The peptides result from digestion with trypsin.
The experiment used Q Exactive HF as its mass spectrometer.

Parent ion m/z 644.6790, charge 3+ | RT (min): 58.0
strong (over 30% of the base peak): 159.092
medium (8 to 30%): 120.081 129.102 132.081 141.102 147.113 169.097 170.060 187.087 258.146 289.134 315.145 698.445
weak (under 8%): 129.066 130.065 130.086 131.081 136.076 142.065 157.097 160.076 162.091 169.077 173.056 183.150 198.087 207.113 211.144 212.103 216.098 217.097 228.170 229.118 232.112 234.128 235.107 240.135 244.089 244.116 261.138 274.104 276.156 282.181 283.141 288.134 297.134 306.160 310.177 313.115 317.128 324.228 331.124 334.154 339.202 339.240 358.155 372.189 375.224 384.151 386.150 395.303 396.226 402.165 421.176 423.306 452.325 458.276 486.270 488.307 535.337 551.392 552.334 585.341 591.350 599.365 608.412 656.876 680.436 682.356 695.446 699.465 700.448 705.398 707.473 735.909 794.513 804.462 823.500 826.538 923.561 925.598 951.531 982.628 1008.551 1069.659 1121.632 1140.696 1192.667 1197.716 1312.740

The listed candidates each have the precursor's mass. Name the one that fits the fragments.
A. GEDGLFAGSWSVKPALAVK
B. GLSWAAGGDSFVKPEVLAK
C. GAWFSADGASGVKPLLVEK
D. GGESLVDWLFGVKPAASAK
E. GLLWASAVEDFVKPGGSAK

Which one? C, GAWFSADGASGVKPLLVEK.

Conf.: confident
Peaks accounted for: [(120.081, "imm. F"), (129.066, "b2"), (129.102, "y1-H2O"), (130.086, "y1-NH3"), (147.113, "y1"), (157.097, "internal GV"), (159.092, "imm. W"), (173.056, "internal DG"), (183.150, "internal PL-CO"), (198.087, "internal GAS-H2O"), (207.113, "internal FS-CO"), (211.144, "internal PL"), (216.098, "internal GAS"), (217.097, "internal FS-H2O"), (228.170, "internal VK"), (229.118, "internal VE"), (235.107, "internal FS"), (258.146, "y2-H2O"), (274.104, "internal SAD"), (276.156, "y2"), (297.134, "b3-H2O"), (306.160, "internal WF-CO"), (315.145, "b3"), (324.228, "internal PLL"), (331.124, "internal SADG"), (334.154, "internal WF"), (339.240, "internal KPL"), (375.224, "y3"), (452.325, "internal KPLL"), (488.307, "y4"), (535.337, "y10²⁺"), (599.365, "y12²⁺"), (656.876, "y13²⁺"), (680.436, "y6-H2O"), (698.445, "y6"), (735.909, "y15²⁺"), (826.538, "y7"), (925.598, "y8"), (982.628, "y9"), (1069.659, "y10"), (1140.696, "y11"), (1197.716, "y12"), (1312.740, "y13")]